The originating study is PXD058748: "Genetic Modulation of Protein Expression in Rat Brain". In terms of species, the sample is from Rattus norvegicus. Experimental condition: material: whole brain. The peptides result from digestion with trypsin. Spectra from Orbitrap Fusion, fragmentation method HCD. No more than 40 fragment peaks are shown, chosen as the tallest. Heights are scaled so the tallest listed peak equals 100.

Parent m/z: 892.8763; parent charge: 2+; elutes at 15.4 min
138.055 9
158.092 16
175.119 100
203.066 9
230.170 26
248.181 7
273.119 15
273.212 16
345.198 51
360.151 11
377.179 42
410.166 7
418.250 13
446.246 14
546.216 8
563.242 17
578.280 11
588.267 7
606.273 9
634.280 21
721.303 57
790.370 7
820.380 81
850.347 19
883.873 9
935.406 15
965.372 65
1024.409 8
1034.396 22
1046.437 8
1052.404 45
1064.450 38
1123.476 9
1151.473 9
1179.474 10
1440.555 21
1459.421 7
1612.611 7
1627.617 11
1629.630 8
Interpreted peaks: 175.12 is y(1) +R, 377.18 is y(3) +SD, 563.24 is y(5) +GE, 634.28 is y(6) +A, 820.38 is y(8) +SV, 935.41 is y(9) +D, 1064.45 is y(10) +E, 1179.47 is y(11) +D, 1440.56 is y(13) +TC[+57.0215], 345.20 is b(1) +[+229.1629]-D, 446.25 is b(2) +T, 606.27 is b(3) +C[+57.0215], 721.30 is b(4) +D, 850.35 is b(5) +E, 965.37 is b(6) +D, 1052.40 is b(7) +S, 1151.47 is b(8) +V, 158.09 is y(1)-17, 273.12 is y(2)-17, 360.15 is y(3)-17, 546.22 is y(5)-17, 1046.44 is y(10)-18, 588.27 is b(3)-18, 1034.40 is b(7)-18, 418.25 is a(2), 578.28 is a(3), 1024.41 is a(7), 1123.48 is a(8), 883.87 is precursor-18^2, 203.07 is DS internal, 230.17 is cleaved tag
Peptide: [+229.1629]-DTC[+57.0215]DEDSVAGESDR (0.99)
PTMs: a TMT 6/10/11-plex tag on the N-terminus and carbamidomethylation on C3
Elemental formula: C65[13C]4H110N19[15N]O33S
Calculated mass: 1783.7369 Da
Matched intensity: 91%
Cleavages seen: 11 of 13
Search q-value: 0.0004
Source protein: BCL11 transcription factor A (Bcl11a, A0A8I6ATN1)
Position in protein: 583-596
Organism: Rattus norvegicus
Residues whose order the peaks leave open: G10-E11, S12-D13